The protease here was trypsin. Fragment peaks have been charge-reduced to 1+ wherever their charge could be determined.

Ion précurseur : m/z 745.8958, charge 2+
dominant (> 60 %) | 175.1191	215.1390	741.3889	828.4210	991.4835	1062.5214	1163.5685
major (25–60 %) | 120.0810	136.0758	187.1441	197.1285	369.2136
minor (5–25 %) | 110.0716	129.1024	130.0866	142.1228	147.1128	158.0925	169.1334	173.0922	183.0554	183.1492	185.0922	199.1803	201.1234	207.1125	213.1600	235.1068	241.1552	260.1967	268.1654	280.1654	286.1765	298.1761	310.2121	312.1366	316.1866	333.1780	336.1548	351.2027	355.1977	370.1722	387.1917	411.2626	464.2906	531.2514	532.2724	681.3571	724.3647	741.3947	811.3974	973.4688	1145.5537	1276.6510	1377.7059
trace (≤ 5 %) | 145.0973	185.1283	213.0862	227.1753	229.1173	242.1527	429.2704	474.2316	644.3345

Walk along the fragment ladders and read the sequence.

Precursor (2+) at m/z 745.8958: neutral mass 1489.777 Da.

Series: y; read from: C-terminus; start: water plus a proton (19.018):
y1 175.1191: +156.1013 = R
y 474.2316: +299.1125 = a gap (residues unknown)
y 531.2514: +57.0198 = G
y 644.3345: +113.0831 = L/I
y 741.3889: +97.0544 = P
y 828.4210: +87.0321 = S
y 991.4835: +163.0625 = Y
y 1062.5214: +71.0379 = A
y 1163.5685: +101.0471 = T
y 1276.6510: +113.0825 = L/I
y 1377.7059: +101.0549 = T
Gap between the last y ion and the whole peptide (MH+): 113.08 = L/I

In the b series, reading runs from the N-terminus and begins at a proton (1.007):
b2 215.1390: +214.1317 = possibly L/I + T
b4 429.2704: +214.1314 = possibly L/I + T

Sequence with mass gaps: LTLTAYSPLG(299.1125 Da)R. Mass does not tell L from I, so L stands for either.

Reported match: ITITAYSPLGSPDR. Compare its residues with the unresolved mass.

299.1125 = SPD (calculated 299.112)
The whole peptide comes to 1489.778 Da, against 1489.777 measured.

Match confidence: 99%
Annotation:
mz,ion
175.1191,y1
474.2316,y4
531.2514,y5
644.3345,y6
741.3889,y7
828.4210,y8
991.4835,y9
1062.5214,y10
1163.5685,y11
1276.6510,y12
1377.7059,y13
215.1390,b2
429.2704,b4
158.0925,y1-NH3
370.1722,y3-NH3
724.3647,y7-NH3
811.3974,y8-NH3
973.4688,y9-H2O
1145.5537,y11-H2O
197.1285,b2-H2O
310.2121,b3-H2O
411.2626,b4-H2O
187.1441,a2
145.0973,int TA-CO
173.0922,int TA
185.0922,int SP
207.1125,int AY-CO
213.0862,int PD
235.1068,int AY
268.1654,int PLG
280.1654,int SPL-H2O
286.1765,int ITA
298.1761,int SPL
316.1866,int TIT
336.1548,int TAY
355.1977,int SPLG
136.0758,imm Y